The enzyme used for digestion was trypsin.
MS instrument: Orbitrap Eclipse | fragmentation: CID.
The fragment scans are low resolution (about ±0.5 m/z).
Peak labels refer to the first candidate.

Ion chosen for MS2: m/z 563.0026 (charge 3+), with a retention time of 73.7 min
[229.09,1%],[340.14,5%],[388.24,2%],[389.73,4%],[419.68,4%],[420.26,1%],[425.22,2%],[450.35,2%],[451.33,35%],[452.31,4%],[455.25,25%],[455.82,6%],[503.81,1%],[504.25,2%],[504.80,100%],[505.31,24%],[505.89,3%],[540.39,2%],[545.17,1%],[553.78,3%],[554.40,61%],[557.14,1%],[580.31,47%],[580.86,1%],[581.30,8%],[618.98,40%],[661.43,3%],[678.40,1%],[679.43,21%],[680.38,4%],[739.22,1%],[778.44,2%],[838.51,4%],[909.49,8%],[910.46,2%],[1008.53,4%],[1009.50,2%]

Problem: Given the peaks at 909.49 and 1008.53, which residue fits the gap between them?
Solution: The interval measures 99.04 and matches valine (V), residue mass 99.07.

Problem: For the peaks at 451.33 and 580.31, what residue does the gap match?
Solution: Difference 128.98, in line with glutamate (E) (residue mass 129.04).

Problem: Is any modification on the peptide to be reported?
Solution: Yes, list a TMTpro tag on the N-terminus and a TMTpro tag on K10.

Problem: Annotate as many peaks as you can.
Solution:
| m/z | ion |
|---|---|
| 451.33 | y1 |
| 580.31 | y2 |
| 679.43 | y3 |
| 340.14 | y3(2+) |
| 389.73 | y4(2+) |
| 838.51 | b5 |
| 419.68 | b5(2+) |
| 909.49 | b6 |
| 455.25 | b6(2+) |
| 1008.53 | b7 |
| 504.80 | b7(2+) |
| 554.40 | b8(2+) |
| 618.98 | b9(2+) |
| 661.43 | y3-H2O |
| 452.31 | y1+i |
| 680.38 | y3+i |
| 910.46 | b6+i |
| 1009.50 | b7+i |

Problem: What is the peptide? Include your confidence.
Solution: (tmtpro)-YDGVVAVVEK(tmtpro)
Confidence: 99%
Could also be: none